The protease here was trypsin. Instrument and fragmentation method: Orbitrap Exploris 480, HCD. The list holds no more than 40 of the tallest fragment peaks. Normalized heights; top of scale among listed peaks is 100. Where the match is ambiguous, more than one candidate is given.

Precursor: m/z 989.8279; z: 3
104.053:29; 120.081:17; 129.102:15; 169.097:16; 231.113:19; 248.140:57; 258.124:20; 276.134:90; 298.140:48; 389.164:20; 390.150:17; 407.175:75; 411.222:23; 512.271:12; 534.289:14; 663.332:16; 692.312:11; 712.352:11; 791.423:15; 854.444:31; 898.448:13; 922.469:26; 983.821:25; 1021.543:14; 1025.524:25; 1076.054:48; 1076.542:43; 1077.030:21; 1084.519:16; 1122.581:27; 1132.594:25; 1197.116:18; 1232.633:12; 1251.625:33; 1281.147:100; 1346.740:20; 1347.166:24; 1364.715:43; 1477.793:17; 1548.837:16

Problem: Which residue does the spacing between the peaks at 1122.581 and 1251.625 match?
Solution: Spacing 129.044 -> glutamate (E), residue mass 129.043.

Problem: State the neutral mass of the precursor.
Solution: The neutral mass is 2966.462 Da, from (m/z − 1.00728) × 3.

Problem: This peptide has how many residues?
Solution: The peptide is 28 residues long.

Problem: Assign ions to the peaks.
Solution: 534.289 is y6, 663.332 is y7, 791.423 is y8, 922.469 is y9, 1021.543 is y10, 1122.581 is y11, 1251.625 is y12, 1364.715 is y13, 1477.793 is y14, 1548.837 is y15, 1025.524 is y20^2, 1076.054 is y21^2, 1132.594 is y22^2, 1197.116 is y23^2, 1232.633 is y24^2, 1281.147 is y25^2, 854.444 is y25^3, 276.134 is b2, 407.175 is b3, 129.102 is y1-H2O, 258.124 is b2-H2O, 389.164 is b3-H2O, 390.150 is b3-NH3, 248.140 is a2, 983.821 is p-H2O^3, 169.097 is internal PA, 298.140 is internal PAE, 411.222 is internal PAEL, 512.271 is internal PAELT, 104.053 is imm M, 120.081 is imm F

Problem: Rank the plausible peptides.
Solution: QFMPAELTAEETAAILETVMKETGASAK
Match confidence: confident